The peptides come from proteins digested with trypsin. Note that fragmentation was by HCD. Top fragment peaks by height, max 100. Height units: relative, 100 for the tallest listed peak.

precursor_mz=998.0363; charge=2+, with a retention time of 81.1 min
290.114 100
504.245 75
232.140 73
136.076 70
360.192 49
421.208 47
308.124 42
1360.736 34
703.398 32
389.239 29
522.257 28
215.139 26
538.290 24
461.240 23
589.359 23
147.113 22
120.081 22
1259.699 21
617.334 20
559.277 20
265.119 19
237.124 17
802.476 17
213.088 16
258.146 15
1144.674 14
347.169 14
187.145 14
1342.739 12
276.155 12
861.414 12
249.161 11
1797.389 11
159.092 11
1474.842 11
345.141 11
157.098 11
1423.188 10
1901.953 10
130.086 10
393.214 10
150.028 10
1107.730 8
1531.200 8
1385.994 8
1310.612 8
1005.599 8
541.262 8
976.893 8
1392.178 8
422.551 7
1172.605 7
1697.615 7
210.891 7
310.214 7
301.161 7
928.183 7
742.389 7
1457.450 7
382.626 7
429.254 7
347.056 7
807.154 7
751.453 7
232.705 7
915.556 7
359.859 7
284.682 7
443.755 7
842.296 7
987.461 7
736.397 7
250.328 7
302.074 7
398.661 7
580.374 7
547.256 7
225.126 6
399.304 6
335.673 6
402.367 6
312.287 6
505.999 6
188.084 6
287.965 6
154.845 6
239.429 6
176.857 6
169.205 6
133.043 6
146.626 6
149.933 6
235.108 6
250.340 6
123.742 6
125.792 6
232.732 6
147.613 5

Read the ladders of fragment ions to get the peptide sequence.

The precursor's neutral mass is 1994.058 Da, given m/z 998.0363 and charge 2+.

y-ion series, C-terminus onward, starting at 19.018 (water plus a proton):
y1 147.113: +128.095 = K
y2 276.155: +129.042 = E
y3 389.239: +113.084 = L/I
y5 589.359: +200.120 = a gap that could be L/I + S, or T + V
y6 703.398: +114.039 = N
y7 802.476: +99.078 = V
y8 915.556: +113.080 = L/I
y10 1144.674: +229.118 = a gap that could be Q + T
y11 1259.699: +115.025 = D
y12 1360.736: +101.037 = T
Last y ion to MH+: 634.33 = an unread stretch

b series (read from the N-terminus; start 1.007, a proton):
b2 308.124: +307.117 = a gap that could be C(+57.02) + F
b3 421.208: +113.084 = L/I
b4 522.257: +101.049 = T
b6 736.397: +214.140 = a gap that could be L/I + T

From b 522.257, y 1360.736 and the neutral mass: 113.08 = L/I

Sequence with mass gaps: [gap 307.117]LTLTD[gap 229.118]LVN[gap 200.120]LEK. Any L could be I.

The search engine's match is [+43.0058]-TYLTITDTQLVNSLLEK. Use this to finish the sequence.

[+43.0058]-TY accounts for the 307.117 gap (calc. 307.117).
TQ accounts for the 229.118 gap (calc. 229.106).
SL accounts for the 200.120 gap (calc. 200.116).
Whole peptide: calculated 1994.057 Da, measured 1994.058.

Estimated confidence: near certain, 99%
Fragment annotation: y1 = 147.113; y2 = 276.155; y3 = 389.239; y5 = 589.359; y6 = 703.398; y7 = 802.476; y8 = 915.556; y10 = 1144.674; y11 = 1259.699; y12 = 1360.736; b2 = 308.124; b3 = 421.208; b4 = 522.257; b6 = 736.397; y1-17 = 130.086; y2-18 = 258.146; y12-18 = 1342.739; b2-18 = 290.114; b4-18 = 504.245; b5-18 = 617.334; a3 = 393.214; internal LT-28 = 187.145; internal LT = 215.139; internal DTQ = 345.141; imm(Y) = 136.076